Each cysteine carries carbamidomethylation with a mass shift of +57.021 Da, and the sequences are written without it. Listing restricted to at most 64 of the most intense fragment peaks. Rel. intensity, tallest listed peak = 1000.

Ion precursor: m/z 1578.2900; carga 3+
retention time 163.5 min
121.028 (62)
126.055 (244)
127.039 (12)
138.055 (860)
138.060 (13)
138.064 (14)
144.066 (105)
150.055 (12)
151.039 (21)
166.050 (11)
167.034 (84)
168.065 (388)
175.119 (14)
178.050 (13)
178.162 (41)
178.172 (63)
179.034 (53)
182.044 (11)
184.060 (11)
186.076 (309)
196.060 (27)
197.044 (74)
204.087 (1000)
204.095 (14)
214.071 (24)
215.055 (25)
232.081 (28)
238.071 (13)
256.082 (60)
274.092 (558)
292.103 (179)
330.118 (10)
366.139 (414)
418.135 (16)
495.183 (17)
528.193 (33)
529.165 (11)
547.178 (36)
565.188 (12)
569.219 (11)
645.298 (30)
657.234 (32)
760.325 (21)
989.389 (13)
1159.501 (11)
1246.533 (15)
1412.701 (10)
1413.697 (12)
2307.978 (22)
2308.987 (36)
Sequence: unidentified
Neutral mass: 4731.848 Da

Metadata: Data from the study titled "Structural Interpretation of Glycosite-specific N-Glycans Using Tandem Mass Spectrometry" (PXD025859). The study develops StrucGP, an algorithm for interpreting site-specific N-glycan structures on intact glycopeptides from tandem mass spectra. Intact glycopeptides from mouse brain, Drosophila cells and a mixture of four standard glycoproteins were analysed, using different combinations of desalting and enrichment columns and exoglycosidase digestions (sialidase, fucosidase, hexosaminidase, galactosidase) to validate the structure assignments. Conditions of this sample: organism: Mus musculus; material: brain; treatment: untreated; extract: C18 desalting, MAX then HILIC glycopeptide enrichment. Proteins were subjected to digestion with trypsin. The instrument in this experiment was Orbitrap Fusion Lumos; ions were fragmented by HCD.